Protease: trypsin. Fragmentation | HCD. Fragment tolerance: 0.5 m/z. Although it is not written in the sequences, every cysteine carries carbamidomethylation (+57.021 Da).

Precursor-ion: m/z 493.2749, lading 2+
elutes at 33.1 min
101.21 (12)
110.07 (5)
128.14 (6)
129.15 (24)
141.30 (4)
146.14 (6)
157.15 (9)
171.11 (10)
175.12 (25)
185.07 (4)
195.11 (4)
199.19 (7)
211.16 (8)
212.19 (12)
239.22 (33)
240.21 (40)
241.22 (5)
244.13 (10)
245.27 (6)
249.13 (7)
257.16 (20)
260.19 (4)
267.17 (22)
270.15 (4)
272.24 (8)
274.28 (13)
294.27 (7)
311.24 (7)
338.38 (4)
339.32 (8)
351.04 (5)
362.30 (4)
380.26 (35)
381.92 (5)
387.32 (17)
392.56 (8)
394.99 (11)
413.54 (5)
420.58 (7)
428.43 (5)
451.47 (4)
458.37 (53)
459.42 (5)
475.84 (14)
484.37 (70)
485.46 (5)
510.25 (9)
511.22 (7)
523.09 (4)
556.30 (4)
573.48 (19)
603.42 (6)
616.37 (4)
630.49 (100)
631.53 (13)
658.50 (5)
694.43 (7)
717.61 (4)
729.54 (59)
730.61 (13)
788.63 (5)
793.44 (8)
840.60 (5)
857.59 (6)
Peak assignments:
630.49 → y(6)
484.37 → parent-H2O^2+
729.54 → y(7)
458.37 → y(4)
240.21 → b(2)-NH3
239.22 → b(2)-H2O
175.12 → y(1)
257.16 → b(2)
573.48 → y(5)
387.32 → y(3)
730.61 → y(7) isotope
631.53 → y(6) isotope
274.28 → y(2)
101.21 → a(1)
510.25 → b(5)-H2O
157.15 → y(1)-H2O
339.32 → b(3)-NH3
793.44 → b(8)-H2O
694.43 → b(7)-H2O
857.59 → y(8)
840.60 → y(8)-NH3
459.42 → y(4) isotope
338.38 → b(3)-H2O
556.30 → y(5)-NH3
Candidates:
* QQVGDAIVR (99%)
Mods: none; Error: +0.0 ppm; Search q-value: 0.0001; Source protein: EF-hand domain-containing protein (DR_2240, Q9RS87); Location: 64-72; Species: Deinococcus radiodurans; Observed mass: 984.535 Da; Order not fixed by the main ion series: none